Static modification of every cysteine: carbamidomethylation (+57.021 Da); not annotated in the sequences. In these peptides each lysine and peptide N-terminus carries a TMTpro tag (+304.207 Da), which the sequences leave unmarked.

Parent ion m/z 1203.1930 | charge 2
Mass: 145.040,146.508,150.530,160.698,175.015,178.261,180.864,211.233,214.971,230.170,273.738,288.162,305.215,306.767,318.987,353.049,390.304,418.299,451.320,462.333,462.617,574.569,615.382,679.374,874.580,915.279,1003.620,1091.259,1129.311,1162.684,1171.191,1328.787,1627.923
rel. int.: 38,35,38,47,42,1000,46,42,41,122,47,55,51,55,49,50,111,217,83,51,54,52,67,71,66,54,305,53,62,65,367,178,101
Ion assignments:
m/z 451.320: y1+
m/z 874.580: y5+
m/z 1003.620: y6+
m/z 1328.787: y9+
m/z 1627.923: y12+
m/z 418.299: b1+
m/z 679.374: b3+
m/z 615.382: b3-CH4SO+
m/z 390.304: a1+
m/z 1171.191: precursor-CH4SO++
m/z 305.215: whole tag
Leading candidate: IM[Oxidation]NVIGEPIDERGPIK
Estimated confidence: high, 90%
Alternatives: -
Mass error: +2.9 ppm
Share of listed intensity explained: 44%
Cleavages seen: 7 of 15
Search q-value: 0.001
Protein match: ATP synthase F(1) complex catalytic subunit beta, mitochondrial (Atp5f1b, P56480)
Location: 144-159
Protein's organism: Mus musculus
Residues whose order the peaks leave open: M2-N3, I5-E7, P8-D10, R12-I15

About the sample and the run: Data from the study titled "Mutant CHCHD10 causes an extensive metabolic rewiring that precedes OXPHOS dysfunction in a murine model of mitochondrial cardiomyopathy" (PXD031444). The sample was obtained from Mus musculus. Recorded for this sample: material: heart. Proteolysis: trypsin. Fragmentation was carried out by HCD, with Orbitrap Fusion Lumos as the instrument.